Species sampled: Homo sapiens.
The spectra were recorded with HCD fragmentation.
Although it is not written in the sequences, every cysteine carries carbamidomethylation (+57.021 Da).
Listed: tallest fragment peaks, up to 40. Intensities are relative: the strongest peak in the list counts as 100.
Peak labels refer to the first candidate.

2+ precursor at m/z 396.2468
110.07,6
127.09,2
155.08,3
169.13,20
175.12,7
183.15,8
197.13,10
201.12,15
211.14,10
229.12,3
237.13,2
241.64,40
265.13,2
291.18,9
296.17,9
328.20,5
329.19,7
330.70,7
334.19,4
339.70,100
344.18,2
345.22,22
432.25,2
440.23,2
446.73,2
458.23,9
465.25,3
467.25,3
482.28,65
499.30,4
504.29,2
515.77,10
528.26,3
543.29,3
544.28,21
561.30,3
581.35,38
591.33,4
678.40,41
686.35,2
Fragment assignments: 175.12 [y1]; 345.22 [y3]; 482.28 [y4]; 241.64 [y4^2+]; 581.35 [y5]; 291.18 [y5^2+]; 678.40 [y6]; 339.70 [y6^2+]; 211.14 [b2]; 504.29 [b5]; 465.25 [y4-17]; 183.15 [a2]; 169.13 [PV-28 internal]; 197.13 [PV internal]; 237.13 [VH internal]; 334.19 [PVH internal]; 110.07 [immonium H]
Match: IPVHGIR, probability 0.99
Mods: none; Theoretical neutral mass: 790.4814 Da; Protein: Inositol monophosphatase 1 (IMPA1, P29218); Residues: 185-191; Organism: Homo sapiens; Observed mass: 790.479 Da; Order not fixed by the main ion series: none